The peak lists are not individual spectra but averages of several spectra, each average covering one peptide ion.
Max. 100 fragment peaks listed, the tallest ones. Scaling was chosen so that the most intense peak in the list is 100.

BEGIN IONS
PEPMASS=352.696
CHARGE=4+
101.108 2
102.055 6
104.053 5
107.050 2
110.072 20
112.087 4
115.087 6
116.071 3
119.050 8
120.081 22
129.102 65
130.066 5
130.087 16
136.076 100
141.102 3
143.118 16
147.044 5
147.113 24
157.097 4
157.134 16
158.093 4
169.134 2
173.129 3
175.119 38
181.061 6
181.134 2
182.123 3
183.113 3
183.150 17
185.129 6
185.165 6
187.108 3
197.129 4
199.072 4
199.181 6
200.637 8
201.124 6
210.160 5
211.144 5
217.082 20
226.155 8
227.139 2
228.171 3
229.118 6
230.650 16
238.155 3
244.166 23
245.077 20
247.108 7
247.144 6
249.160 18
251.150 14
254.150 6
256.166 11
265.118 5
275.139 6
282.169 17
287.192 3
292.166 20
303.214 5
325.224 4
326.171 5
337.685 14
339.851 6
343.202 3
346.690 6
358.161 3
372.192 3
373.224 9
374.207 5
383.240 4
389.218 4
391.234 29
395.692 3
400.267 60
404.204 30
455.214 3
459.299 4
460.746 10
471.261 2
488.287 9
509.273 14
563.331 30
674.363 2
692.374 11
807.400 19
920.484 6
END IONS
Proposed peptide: YKVPLDEYPKR (confident)
Mods: none; Elemental formula: C66H102N16O18; Monoisotopic mass: 1406.7558 Da; Cleavages seen: 9 of 10; Source protein: Alpha-galactosidase (melA, P06720); Protein's organism: Escherichia coli
Annotation: 101.108: immonium K | 102.055: immonium E | 112.087: immonium R-NH3 | 136.076: immonium Y | 158.093: y1-NH3 | 169.134: int VP-CO | 175.119: y1 | 183.150: int PL-CO | 197.129: int VP | 200.637: y3(2+) | 201.124: int LD-CO | 211.144: int PL | 217.082: int DE-CO | 226.155: int PK | 228.171: int KV | 229.118: int LD | 245.077: int DE | 275.139: b2-NH3 | 282.169: y4(2+) | 292.166: b2 | 303.214: y2 | 325.224: int KVP | 326.171: int PLD | 337.685: y5-H2O(2+) | 339.851: y8(3+) | 346.690: y5(2+) | 358.161: int LDE | 373.224: b3-H2O | 374.207: b3-NH3 | 383.240: y3-NH3 | 389.218: int YPK | 391.234: b3 | 395.692: y6-NH3(2+) | 400.267: y3 | 404.204: y6(2+) | 455.214: int PLDE | 460.746: y7(2+) | 471.261: b4-NH3 | 488.287: b4 | 509.273: y8(2+) | 563.331: y4 | 674.363: y5-H2O | 692.374: y5 | 807.400: y6 | 920.484: y7

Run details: The origin of the sample is Escherichia coli. MS2 fragmentation method: HCD.